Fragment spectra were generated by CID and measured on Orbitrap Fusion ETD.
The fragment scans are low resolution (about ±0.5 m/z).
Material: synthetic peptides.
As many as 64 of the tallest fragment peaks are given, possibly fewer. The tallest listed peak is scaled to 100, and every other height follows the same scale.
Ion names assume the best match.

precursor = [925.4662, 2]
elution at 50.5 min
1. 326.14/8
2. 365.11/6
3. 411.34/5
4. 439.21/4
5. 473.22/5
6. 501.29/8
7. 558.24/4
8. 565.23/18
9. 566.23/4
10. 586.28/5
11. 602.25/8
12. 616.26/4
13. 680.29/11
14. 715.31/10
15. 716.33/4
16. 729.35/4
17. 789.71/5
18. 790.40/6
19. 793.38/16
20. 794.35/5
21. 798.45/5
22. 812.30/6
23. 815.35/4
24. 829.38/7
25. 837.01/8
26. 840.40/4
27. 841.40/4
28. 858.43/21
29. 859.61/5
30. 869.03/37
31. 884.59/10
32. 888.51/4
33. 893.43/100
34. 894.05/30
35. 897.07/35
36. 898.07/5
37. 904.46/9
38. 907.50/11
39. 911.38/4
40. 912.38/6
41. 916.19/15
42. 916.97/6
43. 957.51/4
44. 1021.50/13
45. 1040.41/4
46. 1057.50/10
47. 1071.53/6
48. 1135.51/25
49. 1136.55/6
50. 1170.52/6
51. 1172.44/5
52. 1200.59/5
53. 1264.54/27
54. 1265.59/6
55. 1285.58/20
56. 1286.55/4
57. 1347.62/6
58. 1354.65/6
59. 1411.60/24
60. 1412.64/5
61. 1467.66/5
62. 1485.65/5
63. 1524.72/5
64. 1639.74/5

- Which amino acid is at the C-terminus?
  Lysine, symbol K.

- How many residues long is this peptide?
  Number of residues: 16.

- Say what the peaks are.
  869.03 = y15(2+); 1264.54 = y11; 1135.51 = y10; 1411.60 = y12; 1285.58 = b11; 565.23 = y5; 793.38 = y7; 916.19 = precursor-H2O(2+); 1021.50 = y9; 680.29 = y6; 1057.50 = b9; 715.31 = b6; 904.46 = y8-H2O; 326.14 = b3; 829.38 = b7; 1265.59 = y11 iso1; 812.30 = b7-NH3; 1170.52 = b10; 365.11 = y3; 1136.55 = y10 iso1; 1354.65 = b12-H2O; 586.28 = b5; 1524.72 = y13; 1412.64 = y12 iso1; 411.34 = a4; 1467.66 = b13-H2O; 794.35 = y7 iso1; 1639.74 = y14; 1485.65 = b13; 558.24 = a5; 716.33 = b6 iso1; 1040.41 = b9-NH3; 1286.55 = b11 iso1; 439.21 = b4; 566.23 = y5 iso1; 911.38 = b8-NH3

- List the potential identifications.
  {"IPDLFENVELDSIAM(ox)K": "99%"}